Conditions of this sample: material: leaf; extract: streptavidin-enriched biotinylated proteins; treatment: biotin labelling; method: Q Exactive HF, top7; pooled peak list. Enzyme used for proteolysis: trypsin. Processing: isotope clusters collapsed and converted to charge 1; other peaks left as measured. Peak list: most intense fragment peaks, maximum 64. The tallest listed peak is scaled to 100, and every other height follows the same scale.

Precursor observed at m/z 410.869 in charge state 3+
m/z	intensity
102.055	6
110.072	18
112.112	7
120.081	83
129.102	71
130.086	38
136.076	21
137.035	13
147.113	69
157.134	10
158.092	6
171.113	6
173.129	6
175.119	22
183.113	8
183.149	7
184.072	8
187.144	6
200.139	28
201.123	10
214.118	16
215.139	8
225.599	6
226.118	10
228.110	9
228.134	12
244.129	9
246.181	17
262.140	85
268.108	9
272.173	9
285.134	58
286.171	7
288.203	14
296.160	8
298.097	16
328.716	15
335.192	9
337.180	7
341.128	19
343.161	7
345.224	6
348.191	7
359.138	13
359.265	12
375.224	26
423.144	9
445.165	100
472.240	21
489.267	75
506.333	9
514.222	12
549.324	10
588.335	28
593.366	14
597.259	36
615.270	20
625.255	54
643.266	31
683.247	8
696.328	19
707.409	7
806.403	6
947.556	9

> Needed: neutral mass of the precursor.
1229.585 Da. Working: subtract the proton mass 1.00728 from the m/z, then multiply by 3.

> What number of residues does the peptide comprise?
It contains 10 residues.

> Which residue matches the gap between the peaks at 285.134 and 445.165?
Difference 160.031, in line with cysteine (C) with carbamidomethylation (residue mass 160.031).

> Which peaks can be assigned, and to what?
y(1) +K 147.113
y(2) +D 262.140
y(3) +I 375.224
y(4) +N 489.267
y(5) +V 588.335
b(2) +FH 285.134
b(3) +C(+57.02) 445.165
b(5) +PT 643.266
y(1)-H2O 129.102
y(1)-NH3 130.086
y(2)-H2O 244.129
y(4)-NH3 472.240
b(5)-H2O 625.255
a(5) 615.270
int TV-CO 173.129
int TV-H2O 183.113
int NI-CO 200.139
int TV 201.123
int VN 214.118
int NI 228.134
int HC(+57.02) 298.097
int C(+57.02)PT-H2O 341.128
int NID 343.161
int C(+57.02)PT 359.138
Imm-H 110.072
Imm-F 120.081

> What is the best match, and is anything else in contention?
FHC(+57.02)PTVNIDK 0.99